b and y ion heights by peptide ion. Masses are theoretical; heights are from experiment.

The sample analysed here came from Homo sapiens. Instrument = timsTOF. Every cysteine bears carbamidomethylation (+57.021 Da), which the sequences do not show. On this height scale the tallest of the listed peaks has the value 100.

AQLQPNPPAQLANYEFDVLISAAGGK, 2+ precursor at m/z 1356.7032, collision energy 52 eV
313.187 52 b3
441.246 43 b4
490.262 100 y6
652.341 69 b6
716.430 39 y8
815.499 34 y9
930.525 32 y10

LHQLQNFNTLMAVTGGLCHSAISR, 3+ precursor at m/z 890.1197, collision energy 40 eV
251.150 77 b2
262.151 100 y2
379.209 44 b3
472.243 50 y8^2
492.293 79 b4
498.257 63 b8^2
500.753 80 y9^2
529.264 75 y10^2
533.304 78 y5
548.780 58 b9^2
579.788 66 y11^2
605.322 51 b10^2
620.352 35 b5
629.322 56 y12^2
664.841 37 y13^2
670.363 45 y6
670.843 75 b11^2
706.361 100 b12^2
730.361 54 y14^2
734.394 54 b6
830.394 37 y7
881.463 79 b7
894.448 38 y17^2
943.478 49 y8
999.998 37 b18^2
1057.521 44 y10
1089.033 69 y20^2
1096.553 27 b9
1145.575 38 y21^2
1158.568 61 y11
1209.604 52 y22^2
1257.637 29 y12
1328.674 30 y13
1459.714 37 y14

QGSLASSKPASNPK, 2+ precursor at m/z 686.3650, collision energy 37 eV
273.119 100 b3
741.425 31 y7
759.400 48 b8
828.457 47 y8
915.489 65 y9
986.527 51 y10
1186.643 55 y12

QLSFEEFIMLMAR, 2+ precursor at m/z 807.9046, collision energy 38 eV
242.150 68 b2
246.156 25 y2
329.182 38 b3
377.197 83 y3
476.250 35 b4
490.281 88 y4
605.293 37 b5
621.321 100 y5
734.336 63 b6
734.405 50 y6
881.404 62 b7
881.474 18 y7
994.488 13 b8
1010.516 59 y8
1125.529 35 b9
1139.559 43 y9
1238.613 43 b10
1286.627 25 y10
1373.659 27 y11
1486.743 12 y12

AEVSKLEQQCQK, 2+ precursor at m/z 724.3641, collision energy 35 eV
300.155 100 b3
387.187 25 b4
435.202 37 y3
515.282 24 b5
563.261 27 y4
628.366 37 b6
691.319 44 y5
757.409 46 b7
820.362 61 y6
885.468 34 b8
933.446 59 y7
1013.526 36 b9
1061.541 48 y8
1148.573 58 y9
1173.557 33 b10
1247.641 30 y10
1301.615 29 b11

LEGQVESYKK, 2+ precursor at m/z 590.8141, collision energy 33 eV
243.134 20 b2
275.208 33 y2
428.214 9 b4
438.271 32 y3
525.303 20 y4
527.282 26 b5
654.346 22 y5
753.414 23 y6
881.473 15 y7
938.494 100 y8
1034.515 16 b9
1067.537 16 y9

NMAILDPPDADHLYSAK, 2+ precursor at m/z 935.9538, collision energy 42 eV
246.091 50 b2
305.182 41 y3
317.128 56 b3
430.212 85 b4
468.245 85 y4
543.296 100 b5
581.329 58 y5
658.323 78 b6
718.388 40 y6
755.376 81 b7
852.428 53 b8
904.452 32 y8
967.455 37 b9
1116.532 22 y10
1213.585 96 y11
1328.612 46 y12
1403.662 23 b13
1441.696 19 y13
1625.817 27 y15

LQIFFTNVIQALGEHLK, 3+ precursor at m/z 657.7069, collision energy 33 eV
397.256 71 y3
502.302 37 b4
504.795 39 y9^2
583.320 58 y5
611.351 51 y11^2
661.875 53 y12^2
696.404 34 y6
735.409 78 y13^2
750.419 55 b6
767.441 43 y7
808.943 51 y14^2
864.461 37 b7
865.485 82 y15^2
895.500 40 y8
929.515 100 y16^2
963.530 38 b8
1008.584 37 y9
1107.652 28 y10
1221.695 45 y11
1322.743 81 y12

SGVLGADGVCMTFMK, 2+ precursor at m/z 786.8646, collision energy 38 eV
244.129 51 b3
278.153 52 y2
357.213 67 b4
414.235 26 b5
425.222 57 y3
485.272 65 b6
526.269 55 y4
600.299 46 b7
657.310 46 y5
657.320 100 b8
756.389 34 b9
817.341 44 y6
916.409 65 y7
916.419 26 b10
973.430 66 y8
1047.460 23 b11
1088.457 39 y9
1148.507 22 b12
1159.495 50 y10
1216.516 69 y11
1329.600 51 y12

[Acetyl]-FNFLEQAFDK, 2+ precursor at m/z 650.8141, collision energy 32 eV
262.140 23 y2
304.129 48 b2
409.208 36 y3
451.198 35 b3
480.245 52 y4
564.282 16 b4
608.304 13 y5
693.324 40 b5
737.346 100 y6
850.430 65 y7
892.420 23 b7
997.499 15 y8
1111.542 29 y9

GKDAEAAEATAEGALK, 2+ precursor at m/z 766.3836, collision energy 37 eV
301.151 32 b3
372.188 100 b4
388.255 19 y4
501.230 28 b5
517.298 49 y5
572.267 89 b6
588.335 37 y6
760.420 64 y8
772.347 64 b8
843.384 56 b9
889.463 61 y9
1031.537 46 y11
1160.579 36 y12
1346.643 41 y14
1385.654 28 b15

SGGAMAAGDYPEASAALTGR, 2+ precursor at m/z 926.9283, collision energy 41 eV
273.119 47 b4
333.188 19 y3
404.160 92 b5
446.272 25 y4
475.197 100 b6
517.309 35 y5
546.234 62 b7
588.346 40 y6
603.255 34 b8
675.378 22 y7
718.282 46 b9
746.416 40 y8
875.458 36 y9
881.346 34 b10
972.511 92 y10
1107.441 52 b12
1135.574 58 y11
1178.478 31 b13
1250.601 45 y12
1307.623 39 y13
1336.547 36 b15
1378.660 32 y14
1407.584 19 b16
1449.697 37 y15

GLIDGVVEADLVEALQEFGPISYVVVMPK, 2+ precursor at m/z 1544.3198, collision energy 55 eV
375.206 99 y3
474.274 100 y4
573.343 72 y5
654.382 76 b7
672.411 56 y6
783.425 20 b8
854.462 73 b9
922.507 55 y8
969.489 42 b10
1082.573 31 b11
1132.643 35 y10
1181.641 28 b12
1189.665 41 y11
1310.684 35 b13
1336.733 35 y12
1381.721 77 b14
1494.805 37 b15
1593.834 74 y14